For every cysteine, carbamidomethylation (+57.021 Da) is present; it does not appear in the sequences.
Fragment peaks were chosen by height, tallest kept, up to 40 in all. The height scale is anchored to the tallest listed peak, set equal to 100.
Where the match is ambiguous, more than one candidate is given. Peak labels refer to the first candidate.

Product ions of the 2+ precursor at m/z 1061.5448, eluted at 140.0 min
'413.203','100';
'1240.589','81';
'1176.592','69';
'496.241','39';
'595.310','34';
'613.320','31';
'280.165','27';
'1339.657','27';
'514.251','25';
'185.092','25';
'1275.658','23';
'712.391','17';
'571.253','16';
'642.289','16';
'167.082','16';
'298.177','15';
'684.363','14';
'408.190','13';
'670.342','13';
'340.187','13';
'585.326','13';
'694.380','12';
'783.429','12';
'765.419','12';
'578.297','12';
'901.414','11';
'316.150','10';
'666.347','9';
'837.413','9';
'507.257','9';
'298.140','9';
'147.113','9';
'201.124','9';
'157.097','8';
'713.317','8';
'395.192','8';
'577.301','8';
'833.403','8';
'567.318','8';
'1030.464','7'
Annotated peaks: y1 +K 147.113, y3 +NM[+15.9949] 408.190, y4 +Y 571.253, y5 +A 642.289, y6 +A 713.317, y8 +ST 901.414, y9 +E 1030.464, y11 +PL 1240.589, y12 +V 1339.657, y12^2 670.342, b7 684.363, b8 +V 783.429, y4-CH4SO 507.257, y5-CH4SO 578.297, y8-CH4SO 837.413, y11-CH4SO 1176.592, y12-CH4SO 1275.658, b7-H2O 666.347, b8-H2O 765.419, PSL-H2O internal 280.165, SLD-H2O internal 298.140, PSL internal 298.177, SLD internal 316.150, PLE internal 340.187, PSLD internal 413.203, PSLDT internal 514.251, PSLDTV internal 613.320
First choice: AVPSLDTVVPLESTAAYNM[+15.9949]K
Confidence: 99%
Modifications: oxidation on M19 | Formula: C93H152N22O32S | Monoisotopic mass: 2121.0664 Da | Share of listed intensity explained: 75% | Bond coverage: 10 of 19 | Measured neutral mass: 2121.075 Da | Residues whose order the peaks leave open: A1-T7, P10-L11, S13-T14, N18-M19

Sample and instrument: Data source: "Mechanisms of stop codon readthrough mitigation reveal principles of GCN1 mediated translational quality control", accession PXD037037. The study's record names Caenorhabditis elegans and Homo sapiens. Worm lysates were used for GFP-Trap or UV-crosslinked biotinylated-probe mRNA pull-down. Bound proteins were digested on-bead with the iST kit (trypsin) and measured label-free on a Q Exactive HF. The sample was digested using trypsin. The spectra come from Q Exactive HF, and fragmentation was by HCD.